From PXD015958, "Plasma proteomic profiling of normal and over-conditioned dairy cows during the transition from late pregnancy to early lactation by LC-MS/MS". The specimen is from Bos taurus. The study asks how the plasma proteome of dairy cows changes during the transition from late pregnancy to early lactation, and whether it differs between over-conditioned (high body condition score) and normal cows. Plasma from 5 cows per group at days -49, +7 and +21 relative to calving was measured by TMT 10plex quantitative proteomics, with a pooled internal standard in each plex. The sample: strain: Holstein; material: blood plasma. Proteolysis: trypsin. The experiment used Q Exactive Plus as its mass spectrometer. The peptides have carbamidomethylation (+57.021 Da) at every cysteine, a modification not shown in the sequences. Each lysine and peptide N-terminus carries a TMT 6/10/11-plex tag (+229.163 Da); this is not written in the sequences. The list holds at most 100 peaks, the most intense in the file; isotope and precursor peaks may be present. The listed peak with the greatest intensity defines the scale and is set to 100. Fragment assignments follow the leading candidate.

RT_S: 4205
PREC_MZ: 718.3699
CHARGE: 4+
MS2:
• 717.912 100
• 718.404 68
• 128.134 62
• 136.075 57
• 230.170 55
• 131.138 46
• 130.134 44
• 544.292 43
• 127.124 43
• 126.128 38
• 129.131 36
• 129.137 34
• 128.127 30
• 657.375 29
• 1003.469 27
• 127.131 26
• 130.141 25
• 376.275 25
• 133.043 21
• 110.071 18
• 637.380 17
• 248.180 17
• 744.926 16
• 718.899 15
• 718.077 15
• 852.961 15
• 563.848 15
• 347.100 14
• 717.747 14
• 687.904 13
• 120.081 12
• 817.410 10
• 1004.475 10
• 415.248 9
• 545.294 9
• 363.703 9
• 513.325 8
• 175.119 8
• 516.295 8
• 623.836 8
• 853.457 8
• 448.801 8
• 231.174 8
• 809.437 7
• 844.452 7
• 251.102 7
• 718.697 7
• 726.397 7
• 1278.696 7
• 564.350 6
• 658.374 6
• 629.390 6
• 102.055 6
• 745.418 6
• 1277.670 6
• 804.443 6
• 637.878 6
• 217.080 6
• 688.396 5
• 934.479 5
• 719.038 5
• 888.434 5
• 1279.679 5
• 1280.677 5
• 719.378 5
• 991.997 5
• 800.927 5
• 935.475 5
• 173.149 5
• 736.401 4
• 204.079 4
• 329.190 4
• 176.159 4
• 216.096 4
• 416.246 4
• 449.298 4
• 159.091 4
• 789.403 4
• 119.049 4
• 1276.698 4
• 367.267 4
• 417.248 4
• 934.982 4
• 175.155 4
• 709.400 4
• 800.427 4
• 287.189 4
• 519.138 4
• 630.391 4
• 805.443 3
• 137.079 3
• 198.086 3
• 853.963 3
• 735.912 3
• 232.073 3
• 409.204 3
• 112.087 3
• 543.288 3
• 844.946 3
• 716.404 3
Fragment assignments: 102.055 imm(E), 120.081 imm(F), 126.128 reporter, 127.124 reporter, 127.131 reporter, 128.127 reporter, 128.134 reporter, 129.131 reporter, 129.137 reporter, 130.134 reporter, 130.141 reporter, 131.138 reporter, 133.043 imm(C(cam)), 136.075 imm(Y), 137.079 imm(Y) iso1, 198.086 internal NT-H2O, 204.079 internal CA-CO, 216.096 internal NT, 217.080 internal SE, 230.170 intact tag, 231.174 intact tag iso1, 232.073 internal CA, 251.102 internal YS, 287.189 b_1, 347.100 internal CAD, 367.267 y_2²⁺, 376.275 y_1, 415.248 b_2, 448.801 y_3²⁺, 449.298 y_3²⁺ iso1, 513.325 y_4²⁺, 516.295 a_3, 544.292 b_3, 545.294 b_3 iso1, 563.848 y_5²⁺, 564.350 y_5²⁺ iso1, 637.380 y_6²⁺, 637.878 y_6²⁺ iso1, 657.375 b_4, 658.374 b_4 iso1, 687.904 y_7²⁺, 735.912 y_8-H2O²⁺, 736.401 y_8-NH3²⁺, 744.926 y_8²⁺, 800.427 y_9-H2O²⁺, 800.927 y_9-NH3²⁺, 809.437 y_9²⁺, 817.410 b_5, 844.452 y_10-NH3²⁺, 844.946 y_10-NH3²⁺ iso1, 852.961 y_10²⁺, 853.457 y_10²⁺ iso1, 853.963 y_10²⁺ iso2, 888.434 b_6, 934.479 y_11²⁺, 934.982 y_11²⁺ iso1, 935.475 y_11²⁺ iso2, 991.997 y_12²⁺, 1003.469 b_7, 1004.475 b_7 iso1
Hits:
#1 GQELCADYSENTFTEYKK (almost certain, 99%)
Monoisotopic mass: 2869.4413 Da
Precursor error: +3.2 ppm
Share of listed intensity explained: 70%
Bonds covered: 17 of 17
Observed mass: 2869.450 Da
Order not fixed by the main ion series: none